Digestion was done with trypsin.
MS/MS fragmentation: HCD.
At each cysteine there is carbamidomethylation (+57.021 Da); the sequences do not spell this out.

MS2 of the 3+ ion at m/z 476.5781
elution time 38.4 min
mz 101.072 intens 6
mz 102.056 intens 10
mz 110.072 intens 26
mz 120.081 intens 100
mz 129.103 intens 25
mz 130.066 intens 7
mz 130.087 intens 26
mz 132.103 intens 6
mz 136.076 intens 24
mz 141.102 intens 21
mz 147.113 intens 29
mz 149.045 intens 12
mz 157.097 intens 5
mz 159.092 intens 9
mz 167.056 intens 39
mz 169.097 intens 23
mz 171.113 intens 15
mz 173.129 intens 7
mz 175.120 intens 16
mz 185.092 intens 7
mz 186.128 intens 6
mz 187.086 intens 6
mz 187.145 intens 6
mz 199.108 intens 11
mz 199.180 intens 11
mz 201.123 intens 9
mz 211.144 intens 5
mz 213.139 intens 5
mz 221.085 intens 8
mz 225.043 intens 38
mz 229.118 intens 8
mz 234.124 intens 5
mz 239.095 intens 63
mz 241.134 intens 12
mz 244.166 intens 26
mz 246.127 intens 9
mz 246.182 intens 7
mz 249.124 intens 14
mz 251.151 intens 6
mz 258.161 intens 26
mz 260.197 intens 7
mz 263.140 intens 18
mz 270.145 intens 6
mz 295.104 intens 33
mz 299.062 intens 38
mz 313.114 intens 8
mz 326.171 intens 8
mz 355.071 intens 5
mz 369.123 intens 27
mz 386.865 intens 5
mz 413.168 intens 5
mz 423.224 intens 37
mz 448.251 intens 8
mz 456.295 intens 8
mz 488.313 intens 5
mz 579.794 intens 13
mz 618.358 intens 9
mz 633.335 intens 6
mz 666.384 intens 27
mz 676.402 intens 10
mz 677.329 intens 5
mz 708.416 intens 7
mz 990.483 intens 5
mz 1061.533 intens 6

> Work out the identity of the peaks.
147.113: y(1) +K
246.182: y(2) +V
633.335: y(5) +SHY
990.483: y(8) +EDL
1061.533: y(9) +A
579.794: y(10)^2 +P
386.865: y(10)^3
169.097: b(2) +AP
270.145: b(3) +T
129.103: y(1)-H2O
130.087: y(1)-NH3
141.102: a(2)
102.056: imm. E
110.072: imm. H
136.076: imm. Y

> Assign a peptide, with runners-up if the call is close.
APTPAEDLSHYVK
Assignment confidence: 99%